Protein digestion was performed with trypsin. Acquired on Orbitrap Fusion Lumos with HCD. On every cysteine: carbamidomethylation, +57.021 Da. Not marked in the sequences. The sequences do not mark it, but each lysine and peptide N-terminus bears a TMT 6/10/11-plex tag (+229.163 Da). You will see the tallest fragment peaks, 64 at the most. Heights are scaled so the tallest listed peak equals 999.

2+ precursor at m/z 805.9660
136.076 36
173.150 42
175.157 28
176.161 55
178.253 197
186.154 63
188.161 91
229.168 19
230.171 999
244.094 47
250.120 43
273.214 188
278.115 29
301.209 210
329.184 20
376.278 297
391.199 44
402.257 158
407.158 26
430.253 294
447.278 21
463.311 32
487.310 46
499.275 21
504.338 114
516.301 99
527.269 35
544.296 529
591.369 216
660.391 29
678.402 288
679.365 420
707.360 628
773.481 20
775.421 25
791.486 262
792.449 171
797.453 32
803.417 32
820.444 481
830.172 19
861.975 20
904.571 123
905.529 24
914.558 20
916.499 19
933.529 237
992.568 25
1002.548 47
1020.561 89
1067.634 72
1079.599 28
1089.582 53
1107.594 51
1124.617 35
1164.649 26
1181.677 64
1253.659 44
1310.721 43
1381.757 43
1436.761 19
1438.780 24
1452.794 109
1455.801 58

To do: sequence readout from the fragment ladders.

The uncharged mass of the precursor at m/z 805.9660 (2+) is 1609.917 Da.

y series read C-terminus first; origin at water plus a proton (19.018):
y1 376.278: +357.260 = K(+229.16)
y2 504.338: +128.060 = Q
y3 591.369: +87.031 = S
y4 678.402: +87.033 = S
y5 791.486: +113.084 = L/I
y6 904.571: +113.085 = L/I
y7 1067.634: +163.063 = Y
y8 1181.677: +114.043 = N
y9 1310.721: +129.044 = E
End of the y ladder to MH+: 300.20 = A with the terminal +229.16

b series from the N-terminal end, starting value H+ (1.007):
b1 301.209: +300.202 = A with the terminal +229.16
b2 430.253: +129.044 = E
b3 544.296: +114.043 = N
b4 707.360: +163.064 = Y
b5 820.444: +113.084 = L/I
b6 933.529: +113.085 = L/I
b7 1020.561: +87.032 = S
b8 1107.594: +87.033 = S
MH+ - H2O - last b ion: 485.32 = a gap consistent with K(+229.16) + Q

Record: peptide AENYLLSSQK, matched; mass 1609.908 Da, calculated. Caveat: nothing in these steps tells L from I.

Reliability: 0.99
Assigned peaks: imm. Y 136.08; tag ion 230.17; internal EN 244.09; internal NY-CO 250.12; a1+ 273.21; internal NY 278.12; b1+ 301.21; y1+ 376.28; internal NYL 391.20; a2+ 402.26; internal ENY 407.16; b2+ 430.25; y2-NH3+ 487.31; y2+ 504.34; a3+ 516.30; b3-NH3+ 527.27; b3+ 544.30; y3+ 591.37; y4-H2O+ 660.39; y4+ 678.40; a4+ 679.37; b4+ 707.36; y5-H2O+ 773.48; y5+ 791.49; a5+ 792.45; prec-NH3++ 797.45; b5-NH3+ 803.42; b5+ 820.44; y6+ 904.57; a6+ 905.53; b6-NH3+ 916.50; b6+ 933.53; a7+ 992.57; b7-H2O+ 1002.55; b7+ 1020.56; y7+ 1067.63; a8+ 1079.60; b8-H2O+ 1089.58; b8+ 1107.59; y8-NH3+ 1164.65; y8+ 1181.68; y9+ 1310.72